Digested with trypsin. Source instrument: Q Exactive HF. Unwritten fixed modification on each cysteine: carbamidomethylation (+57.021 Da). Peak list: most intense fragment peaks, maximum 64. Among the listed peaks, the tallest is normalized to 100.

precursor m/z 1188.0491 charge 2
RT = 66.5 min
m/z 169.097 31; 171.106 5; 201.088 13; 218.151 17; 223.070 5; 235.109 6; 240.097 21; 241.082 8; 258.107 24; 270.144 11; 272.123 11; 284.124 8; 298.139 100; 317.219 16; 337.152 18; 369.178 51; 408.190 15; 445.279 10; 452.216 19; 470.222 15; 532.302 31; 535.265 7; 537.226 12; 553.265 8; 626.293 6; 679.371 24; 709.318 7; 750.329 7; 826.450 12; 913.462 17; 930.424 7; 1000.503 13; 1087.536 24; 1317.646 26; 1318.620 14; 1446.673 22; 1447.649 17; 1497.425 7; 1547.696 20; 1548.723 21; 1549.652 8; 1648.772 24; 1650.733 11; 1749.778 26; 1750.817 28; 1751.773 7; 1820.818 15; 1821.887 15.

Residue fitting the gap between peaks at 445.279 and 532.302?
The gap amounts to 87.023; the matching residue is serine (S) at residue mass 87.032.

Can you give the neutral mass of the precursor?
In daltons, 2374.084, from (m/z − 1.00728) × 2.

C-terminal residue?
K, that is, lysine.

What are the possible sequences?
EQPAEATTTEETSSSFFSQVAK (0.99)

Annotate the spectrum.
169.097: internal-PA, 201.088: internal-AE, 218.151: y2, 235.109: internal-SF, 240.097: b2-H2O, 241.082: b2-NH3, 258.107: b2, 272.123: internal-AEA, 298.139: internal-PAE, 317.219: y3, 337.152: b3-H2O, 369.178: internal-PAEA, 408.190: b4-H2O, 445.279: y4, 470.222: internal-PAEAT, 532.302: y5, 537.226: b5-H2O, 679.371: y6, 709.318: b7-H2O, 826.450: y7, 913.462: y8, 1000.503: y9, 1087.536: y10, 1317.646: y12, 1446.673: y13, 1547.696: y14, 1549.652: b15, 1648.772: y15

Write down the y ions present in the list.
y2, y3, y4, y5, y6, y7, y8, y9, y10, y12, y13, y14 and y15.